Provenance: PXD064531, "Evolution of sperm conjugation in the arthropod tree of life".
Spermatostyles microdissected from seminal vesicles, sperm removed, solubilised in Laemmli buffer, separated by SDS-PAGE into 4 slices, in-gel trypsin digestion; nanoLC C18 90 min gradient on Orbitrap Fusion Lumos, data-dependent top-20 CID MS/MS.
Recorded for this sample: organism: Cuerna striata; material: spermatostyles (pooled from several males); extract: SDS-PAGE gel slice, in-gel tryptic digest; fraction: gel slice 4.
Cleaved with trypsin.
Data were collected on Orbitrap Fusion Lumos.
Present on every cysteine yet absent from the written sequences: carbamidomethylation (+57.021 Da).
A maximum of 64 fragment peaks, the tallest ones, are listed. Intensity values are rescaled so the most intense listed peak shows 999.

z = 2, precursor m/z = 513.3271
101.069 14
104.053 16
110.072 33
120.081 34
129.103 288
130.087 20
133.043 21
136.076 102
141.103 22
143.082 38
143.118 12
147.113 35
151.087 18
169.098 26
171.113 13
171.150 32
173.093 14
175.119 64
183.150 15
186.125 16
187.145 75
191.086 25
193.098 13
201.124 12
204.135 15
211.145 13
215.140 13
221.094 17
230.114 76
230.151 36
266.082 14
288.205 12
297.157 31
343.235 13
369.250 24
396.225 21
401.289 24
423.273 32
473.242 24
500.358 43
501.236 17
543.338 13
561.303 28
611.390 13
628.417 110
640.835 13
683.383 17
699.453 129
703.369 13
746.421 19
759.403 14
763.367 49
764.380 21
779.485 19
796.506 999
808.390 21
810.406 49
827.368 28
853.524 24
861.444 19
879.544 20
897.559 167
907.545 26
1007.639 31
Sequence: KTPAQVLLR
Confidence: confident
Modified residues: none | Monoisotopic mass: 1024.6393 Da | Precursor mass error: +0.3 ppm | Explained intensity: 54% | Bonds covered: 8 of 8 | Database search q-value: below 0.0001 | Precursor neutral mass: 1024.640 Da
Peak assignments:
141.103  int. PA-CO
169.098  int. PA
175.119  y1+
230.151  b2+
288.205  y2+
297.157  int. PAQ
396.225  int. PAQV
401.289  y3+
500.358  y4+
611.390  y5-NH3+
628.417  y5+
699.453  y6+
779.485  y7-NH3+
796.506  y7+
879.544  y8-H2O+
897.559  y8+